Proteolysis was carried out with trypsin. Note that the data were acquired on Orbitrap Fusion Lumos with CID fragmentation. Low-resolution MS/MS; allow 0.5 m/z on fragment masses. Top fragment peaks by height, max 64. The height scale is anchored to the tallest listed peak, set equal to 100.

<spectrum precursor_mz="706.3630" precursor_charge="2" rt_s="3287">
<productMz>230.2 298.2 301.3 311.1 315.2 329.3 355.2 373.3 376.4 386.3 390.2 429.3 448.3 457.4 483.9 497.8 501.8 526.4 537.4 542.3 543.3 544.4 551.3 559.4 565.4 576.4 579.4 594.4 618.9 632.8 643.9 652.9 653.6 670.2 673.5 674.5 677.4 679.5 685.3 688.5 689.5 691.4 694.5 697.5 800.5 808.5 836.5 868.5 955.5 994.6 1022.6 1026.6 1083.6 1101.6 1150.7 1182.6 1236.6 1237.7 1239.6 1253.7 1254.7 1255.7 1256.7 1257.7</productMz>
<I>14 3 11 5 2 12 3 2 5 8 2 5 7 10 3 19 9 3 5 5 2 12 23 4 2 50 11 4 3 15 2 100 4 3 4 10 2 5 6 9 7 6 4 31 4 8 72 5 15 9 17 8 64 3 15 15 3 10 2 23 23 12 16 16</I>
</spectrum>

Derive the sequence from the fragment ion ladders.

Charge 2+ and m/z 706.3630 put the neutral mass of the precursor at 1410.711 Da.

y ions, from the C-terminus, starting at water plus a proton (19.018):
y? 390.2: +371.2 = a gap, not read here
y? 576.4: +186.2 = W
y? 868.5: +292.1 = a gap that may be E + Y (this step gives no order)
y? 955.5: +87.0 = S
y? 1026.6: +71.1 = A
y? 1083.6: +57.0 = G
Interval from the last y ion to the full peptide (MH+): 328.1 = V with the terminal +229.16

b series (read from the N-terminus; start 1.007, a proton):
b1 329.3: +328.3 = V with the terminal +229.16
b2 386.3: +57.0 = G
b3 457.4: +71.1 = A
b4 544.4: +87.0 = S
b6 836.5: +292.1 = a gap that may be E + Y (this step gives no order)
b7 1022.6: +186.1 = W
b8 1150.7: +128.1 = Q
b9 1237.7: +87.0 = S
MH+ less water exceeds the last b ion by 156.0, corresponding to R

Putting the steps together: (tmt)-VGAS(292.1 Da)WQSR. This is not a full sequence.

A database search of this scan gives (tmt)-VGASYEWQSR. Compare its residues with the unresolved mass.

The gap of 292.1 is YE, calculated 292.106.
Whole peptide: calculated 1410.709 Da, measured 1410.711.

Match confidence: confident
Ions assigned: 390.2: y3 +QSR | 576.4: y4 +W | 868.5: y6 +YE | 955.5: y7 +S | 1026.6: y8 +A | 1083.6: y9 +G | 542.3: y9^2 | 329.3: b1 +(tmt)-V | 386.3: b2 +G | 457.4: b3 +A | 544.4: b4 +S | 836.5: b6 +YE | 1022.6: b7 +W | 1150.7: b8 +Q | 1237.7: b9 +S | 373.3: y3-NH3 | 559.4: y4-NH3 | 688.5: y5-NH3 | 526.4: b4-H2O | 301.3: a1 | 429.3: a3 | 679.5: a5 | 808.5: a6 | 994.6: a7 | 697.5: p-H2O^2